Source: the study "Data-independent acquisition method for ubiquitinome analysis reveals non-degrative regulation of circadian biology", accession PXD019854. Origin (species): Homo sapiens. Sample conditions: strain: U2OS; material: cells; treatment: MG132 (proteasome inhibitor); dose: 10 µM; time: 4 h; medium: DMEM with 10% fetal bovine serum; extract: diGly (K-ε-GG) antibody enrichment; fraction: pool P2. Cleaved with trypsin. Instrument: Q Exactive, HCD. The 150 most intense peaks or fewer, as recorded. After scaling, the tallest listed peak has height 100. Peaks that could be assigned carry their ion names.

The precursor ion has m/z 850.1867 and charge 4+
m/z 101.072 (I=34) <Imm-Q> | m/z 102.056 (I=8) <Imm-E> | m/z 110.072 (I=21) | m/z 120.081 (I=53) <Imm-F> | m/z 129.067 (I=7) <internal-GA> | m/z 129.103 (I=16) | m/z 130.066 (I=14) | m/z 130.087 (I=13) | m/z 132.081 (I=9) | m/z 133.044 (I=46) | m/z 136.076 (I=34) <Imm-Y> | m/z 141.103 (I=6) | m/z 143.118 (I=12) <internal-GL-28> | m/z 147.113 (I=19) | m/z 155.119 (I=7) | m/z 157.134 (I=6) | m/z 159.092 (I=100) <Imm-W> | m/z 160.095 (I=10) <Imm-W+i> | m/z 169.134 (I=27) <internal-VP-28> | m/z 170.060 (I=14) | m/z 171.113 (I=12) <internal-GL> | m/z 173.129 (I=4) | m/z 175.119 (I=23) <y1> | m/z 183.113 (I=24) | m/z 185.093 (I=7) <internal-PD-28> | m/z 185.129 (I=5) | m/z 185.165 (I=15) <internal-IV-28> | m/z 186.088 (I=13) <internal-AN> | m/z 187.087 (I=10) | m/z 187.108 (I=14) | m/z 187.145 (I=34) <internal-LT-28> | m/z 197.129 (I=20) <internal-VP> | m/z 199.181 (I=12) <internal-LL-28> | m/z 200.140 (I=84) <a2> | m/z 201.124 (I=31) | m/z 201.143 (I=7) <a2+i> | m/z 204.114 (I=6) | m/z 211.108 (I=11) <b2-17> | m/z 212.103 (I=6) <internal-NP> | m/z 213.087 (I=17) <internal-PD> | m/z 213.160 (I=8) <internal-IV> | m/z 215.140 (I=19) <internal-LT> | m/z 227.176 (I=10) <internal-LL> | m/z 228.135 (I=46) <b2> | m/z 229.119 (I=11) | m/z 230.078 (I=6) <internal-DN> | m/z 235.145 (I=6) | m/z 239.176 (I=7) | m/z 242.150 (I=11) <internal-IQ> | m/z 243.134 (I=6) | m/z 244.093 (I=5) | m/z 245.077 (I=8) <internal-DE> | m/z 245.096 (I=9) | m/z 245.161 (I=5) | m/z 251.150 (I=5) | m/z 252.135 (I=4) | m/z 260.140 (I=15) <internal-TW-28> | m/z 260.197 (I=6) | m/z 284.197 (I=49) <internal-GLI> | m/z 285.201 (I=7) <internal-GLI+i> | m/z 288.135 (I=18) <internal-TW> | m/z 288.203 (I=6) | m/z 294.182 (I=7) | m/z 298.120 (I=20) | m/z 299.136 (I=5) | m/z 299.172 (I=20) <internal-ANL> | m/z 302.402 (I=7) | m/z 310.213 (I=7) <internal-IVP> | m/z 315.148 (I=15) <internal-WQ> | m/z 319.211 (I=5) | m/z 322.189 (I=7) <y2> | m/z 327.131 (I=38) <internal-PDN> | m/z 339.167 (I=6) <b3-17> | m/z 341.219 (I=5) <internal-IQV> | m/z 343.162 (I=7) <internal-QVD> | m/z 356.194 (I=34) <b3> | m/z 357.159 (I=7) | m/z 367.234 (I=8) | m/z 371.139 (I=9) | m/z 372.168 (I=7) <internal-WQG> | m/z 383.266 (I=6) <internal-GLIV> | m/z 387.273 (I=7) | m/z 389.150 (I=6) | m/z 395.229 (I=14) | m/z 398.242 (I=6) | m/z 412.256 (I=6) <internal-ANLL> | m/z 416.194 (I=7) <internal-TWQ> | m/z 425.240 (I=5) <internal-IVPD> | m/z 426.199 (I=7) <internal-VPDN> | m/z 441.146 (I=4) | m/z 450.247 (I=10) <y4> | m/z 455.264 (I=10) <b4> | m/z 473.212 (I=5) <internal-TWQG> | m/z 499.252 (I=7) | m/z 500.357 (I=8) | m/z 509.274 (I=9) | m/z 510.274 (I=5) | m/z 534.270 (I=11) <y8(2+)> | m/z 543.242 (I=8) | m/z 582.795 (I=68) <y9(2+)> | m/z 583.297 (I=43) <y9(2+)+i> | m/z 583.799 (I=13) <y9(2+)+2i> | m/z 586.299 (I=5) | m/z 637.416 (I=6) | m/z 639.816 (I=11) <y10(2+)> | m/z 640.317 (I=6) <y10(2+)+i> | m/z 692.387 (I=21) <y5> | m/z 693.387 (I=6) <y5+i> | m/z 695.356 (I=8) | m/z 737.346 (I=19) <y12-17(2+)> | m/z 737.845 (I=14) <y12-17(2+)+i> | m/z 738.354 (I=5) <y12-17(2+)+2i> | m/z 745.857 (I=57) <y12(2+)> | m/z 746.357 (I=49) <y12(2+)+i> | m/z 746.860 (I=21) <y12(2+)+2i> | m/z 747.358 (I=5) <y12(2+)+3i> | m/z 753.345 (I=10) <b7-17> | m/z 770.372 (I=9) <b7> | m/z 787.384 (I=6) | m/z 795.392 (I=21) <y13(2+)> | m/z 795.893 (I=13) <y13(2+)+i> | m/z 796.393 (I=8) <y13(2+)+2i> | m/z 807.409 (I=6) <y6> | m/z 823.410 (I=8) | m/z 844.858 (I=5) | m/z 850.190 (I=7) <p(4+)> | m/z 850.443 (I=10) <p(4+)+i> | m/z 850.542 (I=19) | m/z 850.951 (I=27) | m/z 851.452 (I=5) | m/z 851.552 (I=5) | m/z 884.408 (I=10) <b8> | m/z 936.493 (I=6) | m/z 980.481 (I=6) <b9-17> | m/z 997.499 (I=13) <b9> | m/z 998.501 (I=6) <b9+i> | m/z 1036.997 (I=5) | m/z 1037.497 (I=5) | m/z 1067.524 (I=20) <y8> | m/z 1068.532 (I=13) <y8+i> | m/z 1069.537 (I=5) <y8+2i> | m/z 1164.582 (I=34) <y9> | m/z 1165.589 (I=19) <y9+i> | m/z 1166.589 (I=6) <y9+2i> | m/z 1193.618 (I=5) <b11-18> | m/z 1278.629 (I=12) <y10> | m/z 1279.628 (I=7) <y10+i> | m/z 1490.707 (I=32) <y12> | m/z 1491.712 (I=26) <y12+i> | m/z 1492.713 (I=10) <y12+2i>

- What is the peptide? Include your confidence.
  NIQVDEANLLTWQGLIVPDNPPYDK[GG]GAFR (confident, 99%)

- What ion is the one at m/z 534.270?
  The ion y8(2+) gives the peak at m/z 534.270; it corresponds to the last 8 residues (PYDKGAFR), charge 2+.

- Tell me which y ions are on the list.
  y1, y2, y4, y5, y6, y8, y9, y10, y12 and y13.

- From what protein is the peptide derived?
  Ubiquitin-conjugating enzyme E2 L3 (UBE2L3, P68036), residues 24 to 52.